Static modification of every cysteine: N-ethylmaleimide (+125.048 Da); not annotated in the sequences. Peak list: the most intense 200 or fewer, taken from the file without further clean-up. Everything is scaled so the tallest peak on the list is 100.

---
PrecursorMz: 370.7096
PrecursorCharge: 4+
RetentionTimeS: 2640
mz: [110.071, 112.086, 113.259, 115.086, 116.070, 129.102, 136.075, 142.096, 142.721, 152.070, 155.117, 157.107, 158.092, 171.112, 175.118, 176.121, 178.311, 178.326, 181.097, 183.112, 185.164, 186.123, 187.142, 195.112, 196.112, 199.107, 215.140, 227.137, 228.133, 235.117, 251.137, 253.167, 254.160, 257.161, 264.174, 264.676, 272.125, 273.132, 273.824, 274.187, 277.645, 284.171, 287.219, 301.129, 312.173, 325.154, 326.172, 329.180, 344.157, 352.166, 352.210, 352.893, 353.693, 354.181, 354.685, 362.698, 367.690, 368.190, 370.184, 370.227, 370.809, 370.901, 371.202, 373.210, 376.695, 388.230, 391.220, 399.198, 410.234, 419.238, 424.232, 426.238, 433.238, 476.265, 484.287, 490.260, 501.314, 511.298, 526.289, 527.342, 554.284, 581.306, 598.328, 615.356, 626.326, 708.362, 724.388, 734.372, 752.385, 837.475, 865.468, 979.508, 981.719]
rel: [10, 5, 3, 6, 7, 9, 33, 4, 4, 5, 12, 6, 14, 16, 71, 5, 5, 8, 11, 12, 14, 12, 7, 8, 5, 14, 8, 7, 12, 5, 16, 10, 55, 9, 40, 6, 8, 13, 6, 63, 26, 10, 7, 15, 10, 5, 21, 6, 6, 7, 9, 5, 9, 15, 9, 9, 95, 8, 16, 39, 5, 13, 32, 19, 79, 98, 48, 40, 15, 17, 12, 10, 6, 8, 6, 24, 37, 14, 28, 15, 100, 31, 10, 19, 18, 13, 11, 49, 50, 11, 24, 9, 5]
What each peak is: 110.071 [immonium H], 112.086 [immonium R-NH3], 136.075 [immonium Y], 157.107 [y(1)-H2O], 158.092 [y(1)-NH3], 171.112 [PT-CO internal], 175.118 [y(1)], 176.121 [y(1) isotope], 181.097 [PT-H2O internal], 187.142 [TI-CO internal], 196.112 [b(3)^2], 199.107 [PT internal], 215.140 [TI internal], 228.133 [IN internal], 235.117 [PH internal], 254.160 [b(2)], 257.161 [y(2)-NH3], 273.132 [HY-CO internal], 274.187 [y(2)], 277.645 [b(4)^2], 301.129 [HY internal], 326.172 [b(5)^2], 329.180 [TIN internal], 367.690 [b(6)-H2O^2], 368.190 [b(6)-H2O^2 isotope], 373.210 [b(3)-H2O], 376.695 [b(6)^2], 388.230 [y(3)], 391.220 [b(3)], 424.232 [b(7)-H2O^2], 433.238 [b(7)^2], 484.287 [y(4)-NH3], 490.260 [b(8)^2], 501.314 [y(4)], 526.289 [a(4)], 554.284 [b(4)], 598.328 [y(5)-NH3], 615.356 [y(5)], 724.388 [a(6)], 734.372 [b(6)-H2O], 752.385 [b(6)], 837.475 [a(7)], 865.468 [b(7)], 979.508 [b(8)]
First choice: RPHYPTINLNVR
Confidence in the match: high
PTMs: none
Molecular formula: C66H106N22O17
Intensity explained: 66%
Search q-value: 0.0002
Precursor neutral mass: 1478.809 Da

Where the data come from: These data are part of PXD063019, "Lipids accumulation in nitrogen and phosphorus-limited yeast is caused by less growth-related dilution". The study's record names Yarrowia lipolytica and Rhodotorula toruloides. Recorded for this sample: strain: IFO0880; material: cells; method: label-free data-dependent acquisition, Orbitrap Fusion Lumos. Protease used: trypsin. Fragmentation | HCD.